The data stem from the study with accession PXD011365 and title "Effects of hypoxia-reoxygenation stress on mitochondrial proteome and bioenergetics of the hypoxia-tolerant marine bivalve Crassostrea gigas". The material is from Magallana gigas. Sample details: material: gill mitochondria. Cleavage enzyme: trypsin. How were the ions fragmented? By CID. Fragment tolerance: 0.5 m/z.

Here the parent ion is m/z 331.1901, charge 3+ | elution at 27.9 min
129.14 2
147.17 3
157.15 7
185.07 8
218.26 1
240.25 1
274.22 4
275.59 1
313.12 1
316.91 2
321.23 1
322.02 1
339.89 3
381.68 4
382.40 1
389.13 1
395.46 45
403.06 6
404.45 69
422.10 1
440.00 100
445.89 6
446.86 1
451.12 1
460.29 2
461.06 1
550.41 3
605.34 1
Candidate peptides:
1. AIQLYQQK 90%
2. LAEKFEVR 5%
Modifications: none; Monoisotopic mass: 990.5498 Da; Intensity explained: 33%; Backbone bonds with an ion: 3 of 7; Residues the ladder does not order: A1-I2, Q3-Y5
Peak labels (top candidate):
129.14 2 ?
147.17 3 y1
157.15 7 a2
185.07 8 b2
218.26 1 ?
240.25 1 ?
274.22 4 ?
275.59 1 ?
313.12 1 ?
316.91 2 ?
321.23 1 ?
322.02 1 ?
339.89 3 ?
381.68 4 ?
382.40 1 ?
389.13 1 ?
395.46 45 ?
403.06 6 y3
404.45 69 y6 2+
422.10 1 ?
440.00 100 ?
445.89 6 ?
446.86 1 ?
451.12 1 ?
460.29 2 ?
461.06 1 ?
550.41 3 ?
605.34 1 ?